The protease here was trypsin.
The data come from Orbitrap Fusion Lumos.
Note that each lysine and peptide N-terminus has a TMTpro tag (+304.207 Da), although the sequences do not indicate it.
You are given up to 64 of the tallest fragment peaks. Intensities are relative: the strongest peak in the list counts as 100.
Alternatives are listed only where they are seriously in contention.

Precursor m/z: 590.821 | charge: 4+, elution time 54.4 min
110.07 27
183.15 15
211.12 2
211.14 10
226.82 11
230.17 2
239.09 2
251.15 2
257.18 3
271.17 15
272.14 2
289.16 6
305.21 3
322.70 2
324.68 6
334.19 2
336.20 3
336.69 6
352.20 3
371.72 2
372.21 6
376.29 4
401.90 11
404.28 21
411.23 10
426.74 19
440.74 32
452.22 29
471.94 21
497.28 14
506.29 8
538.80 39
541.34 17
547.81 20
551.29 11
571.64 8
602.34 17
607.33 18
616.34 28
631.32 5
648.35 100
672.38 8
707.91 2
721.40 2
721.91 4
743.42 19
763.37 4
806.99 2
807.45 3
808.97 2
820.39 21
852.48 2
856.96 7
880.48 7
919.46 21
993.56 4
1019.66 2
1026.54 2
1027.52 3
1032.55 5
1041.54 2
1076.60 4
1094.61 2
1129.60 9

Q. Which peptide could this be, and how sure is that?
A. VHMAHITHPLVGDPVYGGR, probability 99%

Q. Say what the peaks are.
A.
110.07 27 immonium H
183.15 15 int. PL-CO
211.12 2 ?
211.14 10 int. PL
226.82 11 ?
230.17 2 ?
239.09 2 ?
251.15 2 int. HI
257.18 3 ?
271.17 15 b2 2+
272.14 2 y3-NH3
289.16 6 y3
305.21 3 cleaved tag
322.70 2 ?
324.68 6 y6 2+
334.19 2 int. HIT-H2O
336.20 3 ?
336.69 6 b3 2+
352.20 3 int. HIT
371.72 2 ?
372.21 6 b4 2+
376.29 4 a1
401.90 11 ?
404.28 21 b1
411.23 10 b8 3+
426.74 19 ?
440.74 32 b5 2+
452.22 29 y4
471.94 21 ?
497.28 14 b6 2+
506.29 8 ?
538.80 39 b7-H2O 2+
541.34 17 b2
547.81 20 b7 2+
551.29 11 y5
571.64 8 b13 3+
602.34 17 ?
607.33 18 b8-H2O 2+
616.34 28 b8 2+
631.32 5 y6-NH3
648.35 100 y6
672.38 8 b3
707.91 2 ?
721.40 2 b10 2+
721.91 4 ?
743.42 19 b4
763.37 4 y7
806.99 2 ?
807.45 3 ?
808.97 2 ?
820.39 21 y8
852.48 2 a5
856.96 7 b13 2+
880.48 7 b5
919.46 21 y9
993.56 4 b6
1019.66 2 ?
1026.54 2 ?
1027.52 3 ?
1032.55 5 y10
1041.54 2 ?
1076.60 4 b7-H2O
1094.61 2 b7
1129.60 9 y11

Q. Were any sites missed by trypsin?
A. No missed sites.

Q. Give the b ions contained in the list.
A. b1, b2, b3, b4, b5, b6, b7, b8, b10 and b13.

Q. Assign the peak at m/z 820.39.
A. Assignment for m/z 820.39: y8, i.e. the last 8 residues (GDPVYGGR), charge 1+.

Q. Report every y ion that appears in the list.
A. y3, y4, y5, y6, y7, y8, y9, y10 and y11.